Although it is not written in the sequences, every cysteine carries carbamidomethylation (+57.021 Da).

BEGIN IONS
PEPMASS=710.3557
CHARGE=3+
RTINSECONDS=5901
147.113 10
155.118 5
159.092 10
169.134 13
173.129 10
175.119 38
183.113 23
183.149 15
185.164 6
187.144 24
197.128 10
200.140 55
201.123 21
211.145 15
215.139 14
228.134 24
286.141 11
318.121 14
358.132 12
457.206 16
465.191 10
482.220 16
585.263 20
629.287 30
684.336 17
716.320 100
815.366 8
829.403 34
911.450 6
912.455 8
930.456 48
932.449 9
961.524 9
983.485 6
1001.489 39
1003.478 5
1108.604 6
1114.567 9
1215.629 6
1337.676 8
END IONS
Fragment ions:
y_5: 716.320
a_2: 200.140
y_7: 930.456
y_8: 1001.489
y_1: 175.119
y_6: 829.403
y_4: 629.287
b_2: 228.134
internal-TL-CO: 187.144
internal-VT-H2O: 183.113
internal-VT: 201.123
b_5: 585.263
b_6: 684.336
b_4: 457.206
y_3: 482.220
internal-TL: 215.139
y_2-NH3: 318.121
y_3-NH3: 465.191
internal-VT-CO: 173.129
internal-TL-H2O: 197.128
y_9: 1114.567
b_7: 815.366
y_10: 1215.629
y_8-H2O: 983.485
Candidate peptides:
- NIDNQVMVTLATLSFFCR: high
Mods: only the fixed ones; Elemental formula: C93H149N25O28S2; Mass error: +0.3 ppm; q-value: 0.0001; Neutral mass: 2128.045 Da

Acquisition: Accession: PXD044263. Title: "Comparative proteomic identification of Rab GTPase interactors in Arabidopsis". The sample comes from Arabidopsis thaliana. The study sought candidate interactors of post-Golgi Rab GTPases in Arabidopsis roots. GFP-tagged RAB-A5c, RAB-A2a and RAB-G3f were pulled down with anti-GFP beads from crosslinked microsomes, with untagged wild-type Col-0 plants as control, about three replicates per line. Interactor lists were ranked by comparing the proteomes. Experimental condition: strain: Col-0; material: roots; treatment: naphthyl acetic acid; dose: 5 µM; time: 3 days after treatment (17 days growth); medium: 0.3x Murashige and Skoog, 1% sucrose, liquid; extract: anti-GFP co-immunoprecipitation of crosslinked microsomes. Proteins were proteolysed with trypsin. Tandem mass spectra were obtained on Q Exactive.